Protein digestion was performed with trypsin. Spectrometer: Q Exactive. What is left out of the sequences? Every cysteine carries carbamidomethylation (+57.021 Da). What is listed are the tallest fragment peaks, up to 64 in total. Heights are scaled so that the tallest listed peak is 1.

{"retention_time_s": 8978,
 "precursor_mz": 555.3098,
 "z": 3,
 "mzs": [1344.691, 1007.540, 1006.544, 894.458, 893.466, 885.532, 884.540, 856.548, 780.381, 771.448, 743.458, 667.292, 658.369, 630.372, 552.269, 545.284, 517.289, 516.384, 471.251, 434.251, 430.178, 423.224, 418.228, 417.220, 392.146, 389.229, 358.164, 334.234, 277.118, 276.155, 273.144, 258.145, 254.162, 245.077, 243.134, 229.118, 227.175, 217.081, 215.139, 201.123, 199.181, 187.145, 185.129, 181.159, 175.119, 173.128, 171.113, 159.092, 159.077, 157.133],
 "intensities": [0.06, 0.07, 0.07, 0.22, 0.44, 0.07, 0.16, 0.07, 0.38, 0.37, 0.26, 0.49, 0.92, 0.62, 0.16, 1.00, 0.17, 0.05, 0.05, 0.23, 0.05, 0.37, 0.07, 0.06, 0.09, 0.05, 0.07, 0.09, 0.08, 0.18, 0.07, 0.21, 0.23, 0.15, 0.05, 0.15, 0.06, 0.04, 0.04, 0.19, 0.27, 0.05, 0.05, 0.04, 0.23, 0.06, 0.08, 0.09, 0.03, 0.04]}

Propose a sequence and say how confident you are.
RPYQILLLDEFEK
Probability: 98%

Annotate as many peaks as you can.
internal IL-CO = 199.181; internal LD-CO = 201.123; internal DE-CO = 217.081; internal IL = 227.175; internal LD = 229.118; internal DE = 245.077; b2 = 254.162; y2-H2O = 258.145; b4++ = 273.144; y2 = 276.155; internal EF = 277.118; internal LDE = 358.164; a3 = 389.229; internal DEF = 392.146; b3 = 417.220; y3 = 423.224; b7-NH3++ = 434.251; a4 = 517.289; b4 = 545.284; y4 = 552.269; a5 = 630.372; b5 = 658.369; y5 = 667.292; a6 = 743.458; b6 = 771.448; y6 = 780.381; b7 = 884.540; y7 = 893.466; y8 = 1006.544; y8 13C = 1007.540

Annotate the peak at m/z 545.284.
At m/z 545.284 the ion is b4, which denotes the first 4 residues (RPYQ), charge 1+.

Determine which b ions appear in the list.
b2, b3, b4, b5, b6 and b7.

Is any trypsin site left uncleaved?
Zero.

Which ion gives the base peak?
mz=545.284; ion=b4; description=the first 4 residues (RPYQ), charge 1+